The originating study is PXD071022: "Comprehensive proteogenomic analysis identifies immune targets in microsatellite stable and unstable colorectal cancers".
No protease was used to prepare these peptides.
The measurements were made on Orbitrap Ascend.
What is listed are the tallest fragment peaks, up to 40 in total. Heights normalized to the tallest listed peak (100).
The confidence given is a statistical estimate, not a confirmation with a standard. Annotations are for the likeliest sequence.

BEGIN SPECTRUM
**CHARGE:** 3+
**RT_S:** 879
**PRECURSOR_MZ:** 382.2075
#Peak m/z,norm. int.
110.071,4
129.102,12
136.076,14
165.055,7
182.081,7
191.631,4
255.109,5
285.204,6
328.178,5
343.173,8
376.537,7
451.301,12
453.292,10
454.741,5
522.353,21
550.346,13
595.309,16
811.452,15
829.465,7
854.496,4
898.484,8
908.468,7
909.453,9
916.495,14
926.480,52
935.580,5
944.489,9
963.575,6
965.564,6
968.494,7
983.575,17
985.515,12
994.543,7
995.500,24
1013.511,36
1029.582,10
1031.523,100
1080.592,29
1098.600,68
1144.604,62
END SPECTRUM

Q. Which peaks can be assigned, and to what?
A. 255.109 (b2-NH3); 343.173 (b3); 454.741 (b8-H2O++); 811.452 (b7); 898.484 (a8); 908.468 (b8-H2O); 909.453 (b8-NH3); 926.480 (b8); 985.515 (a9); 995.500 (b9-H2O); 1013.511 (b9); 1029.582 (y9); 1144.604 (precursor)

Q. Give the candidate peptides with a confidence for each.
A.
  DRAPSRKDSL [very high]

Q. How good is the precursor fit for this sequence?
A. A theoretical m/z of 382.2072 puts the error at +0.9 ppm.

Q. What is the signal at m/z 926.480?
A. m/z 926.480: b8, the first 8 residues (DRAPSRKD), charge 1+.

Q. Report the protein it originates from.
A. Suppressor of fused homolog (SUFU, Q9UMX1), residues 338 to 347.

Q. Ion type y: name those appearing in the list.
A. y9.